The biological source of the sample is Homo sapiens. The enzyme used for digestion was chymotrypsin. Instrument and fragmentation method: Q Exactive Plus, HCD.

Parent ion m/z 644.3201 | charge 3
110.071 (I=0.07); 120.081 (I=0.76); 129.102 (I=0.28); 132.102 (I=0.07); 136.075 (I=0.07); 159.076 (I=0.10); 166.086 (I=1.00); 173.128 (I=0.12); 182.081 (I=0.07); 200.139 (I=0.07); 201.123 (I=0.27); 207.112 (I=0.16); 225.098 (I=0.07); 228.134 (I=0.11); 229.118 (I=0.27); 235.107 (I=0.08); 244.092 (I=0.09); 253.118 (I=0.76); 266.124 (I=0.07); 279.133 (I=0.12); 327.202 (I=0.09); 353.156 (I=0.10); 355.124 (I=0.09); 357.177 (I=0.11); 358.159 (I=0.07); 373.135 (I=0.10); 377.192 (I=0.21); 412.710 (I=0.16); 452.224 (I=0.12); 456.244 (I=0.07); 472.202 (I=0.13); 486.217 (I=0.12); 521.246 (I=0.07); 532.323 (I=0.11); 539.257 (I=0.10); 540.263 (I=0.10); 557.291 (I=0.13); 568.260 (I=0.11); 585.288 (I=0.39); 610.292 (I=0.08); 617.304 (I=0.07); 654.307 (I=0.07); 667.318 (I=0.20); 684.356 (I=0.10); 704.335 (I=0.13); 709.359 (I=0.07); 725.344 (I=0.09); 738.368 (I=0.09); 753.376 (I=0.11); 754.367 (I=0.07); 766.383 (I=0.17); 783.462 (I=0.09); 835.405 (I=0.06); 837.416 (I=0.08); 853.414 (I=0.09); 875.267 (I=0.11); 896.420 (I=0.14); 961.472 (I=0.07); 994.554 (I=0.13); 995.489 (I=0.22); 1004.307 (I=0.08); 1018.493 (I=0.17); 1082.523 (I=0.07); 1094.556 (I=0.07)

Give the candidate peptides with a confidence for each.
VEENLVSAAGGSISHQVSF
Est. probability: 0.99

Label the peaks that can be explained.
immonium H	110.071
immonium F	120.081
int SA	159.076
y1	166.086
int NL-CO	200.139
a2	201.123
int SH	225.098
int NL	228.134
b2	229.118
y2-H2O	235.107
int EN	244.092
y2	253.118
int HQ	266.124
int NLV	327.202
int SHQ	353.156
int EEN-H2O	355.124
int ENL	357.177
b3	358.159
int EEN	373.135
int SHQV	452.224
int ENLV	456.244
b4	472.202
int EENL	486.217
a5	557.291
b5-NH3	568.260
b5	585.288
y5	617.304
b6	684.356
y6	704.335
b7-H2O	753.376
b7-NH3	754.367
y9	961.472
y10	1018.493